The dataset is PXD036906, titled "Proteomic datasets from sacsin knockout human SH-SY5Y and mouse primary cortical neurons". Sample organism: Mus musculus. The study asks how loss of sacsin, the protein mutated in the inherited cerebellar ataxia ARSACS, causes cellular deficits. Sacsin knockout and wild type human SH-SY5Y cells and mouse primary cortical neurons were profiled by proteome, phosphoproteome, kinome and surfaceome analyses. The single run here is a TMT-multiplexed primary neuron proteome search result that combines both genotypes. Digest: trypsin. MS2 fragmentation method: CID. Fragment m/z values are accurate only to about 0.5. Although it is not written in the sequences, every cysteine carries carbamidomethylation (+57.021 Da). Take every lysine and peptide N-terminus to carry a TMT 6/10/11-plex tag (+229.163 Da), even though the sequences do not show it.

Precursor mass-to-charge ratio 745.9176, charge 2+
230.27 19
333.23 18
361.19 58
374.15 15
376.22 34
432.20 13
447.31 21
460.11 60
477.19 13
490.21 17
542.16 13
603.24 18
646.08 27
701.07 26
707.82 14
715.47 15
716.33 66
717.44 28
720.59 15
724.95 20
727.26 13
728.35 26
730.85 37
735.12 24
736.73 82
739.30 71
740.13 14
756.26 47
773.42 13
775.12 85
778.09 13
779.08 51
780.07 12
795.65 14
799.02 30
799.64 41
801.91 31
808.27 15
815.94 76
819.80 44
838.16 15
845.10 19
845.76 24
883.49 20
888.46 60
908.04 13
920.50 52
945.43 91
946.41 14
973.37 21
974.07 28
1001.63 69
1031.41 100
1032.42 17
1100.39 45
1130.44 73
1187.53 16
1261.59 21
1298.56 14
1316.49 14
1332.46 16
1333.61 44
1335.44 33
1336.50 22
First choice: MVWEILVSER
Estimated confidence: firm, 99%
Competing matches: none
PTMs: only the fixed ones
Calculated monoisotopic mass: 1489.8166 Da
Mass error: +2.7 ppm
Intensity explained: 43%
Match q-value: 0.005
Source protein: Transmembrane protein 132A (Tmem132a, Q922P8)
Residues: 381-390
Protein's organism: Mus musculus
Measured neutral mass: 1489.821 Da
Order not fixed by the main ion series: none
Assigned peaks: a1 333.23, b1 361.19, a2 432.20, b2 460.11, y4 490.21, y5 603.24, b3 646.08, y6 716.33, y6 iso1 717.44, precursor-H2O++ 736.73, b4 775.12, y7 845.10, b5 888.46, b6 1001.63, y8 1031.41, y8 iso1 1032.42, b7 1100.39, y9 1130.44, b8 1187.53, b9-H2O 1298.56, b9 1316.49